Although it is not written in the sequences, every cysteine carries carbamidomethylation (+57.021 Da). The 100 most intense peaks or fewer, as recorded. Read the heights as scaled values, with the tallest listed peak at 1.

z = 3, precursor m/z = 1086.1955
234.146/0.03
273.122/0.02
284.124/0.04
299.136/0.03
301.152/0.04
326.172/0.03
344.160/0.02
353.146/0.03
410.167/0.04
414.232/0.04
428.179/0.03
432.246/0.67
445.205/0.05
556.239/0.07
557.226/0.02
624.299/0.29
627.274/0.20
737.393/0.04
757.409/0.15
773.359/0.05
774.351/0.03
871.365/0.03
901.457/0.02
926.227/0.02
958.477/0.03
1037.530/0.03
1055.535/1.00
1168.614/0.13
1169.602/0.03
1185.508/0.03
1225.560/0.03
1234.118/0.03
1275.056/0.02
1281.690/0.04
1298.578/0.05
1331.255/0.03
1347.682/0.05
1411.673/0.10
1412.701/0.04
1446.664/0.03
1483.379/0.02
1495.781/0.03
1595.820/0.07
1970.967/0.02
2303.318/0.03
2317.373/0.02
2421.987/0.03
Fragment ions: 234.146 [y2 +SK], 432.246 [y4 +PT], 757.409 [y7 +PLD], 901.457 [y9 +GS], 958.477 [y10 +G], 1055.535 [y11 +P], 1168.614 [y12 +L], 1281.690 [y13 +I], 1595.820 [y15 +WQ], 301.152 [b3 +QAT], 445.205 [b5 +SG], 414.232 [y4-H2O], 1037.530 [y11-H2O], 284.124 [b3-NH3], 428.179 [b5-NH3], 556.239 [b6-NH3], 627.274 [b7-NH3], 773.359 [b8-H2O], 774.351 [b8-NH3], 299.136 [internal PGGS], 326.172 [internal PLD]
Peptide: QATSGQAFPQM[Oxidation]VFDHWQILPGGSPLDPTSK
Confidence: probable
Theoretical neutral mass: 3255.5659 Da | Precursor mass error: -0.4 ppm | Backbone bonds with an ion: 11 of 29 | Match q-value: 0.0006 | Taxon: Verticillium dahliae | Order not fixed by the main ion series: Q1-T3, S4-G5, Q6-H15, W16-Q17, G22-S23, P24-D26, P27-T28, S29-K30

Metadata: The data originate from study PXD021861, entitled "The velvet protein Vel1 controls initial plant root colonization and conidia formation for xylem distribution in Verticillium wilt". The sample comes from Verticillium dahliae JR2. Conditions of this sample: strain: JR2; material: mycelium; medium: potato dextrose medium; time: 72 h growth; extract: GFP-Trap affinity pull-down. Protein digestion was performed with trypsin. MS instrument: Q Exactive HF. The software merged each recognised isotope cluster into one peak at charge 1.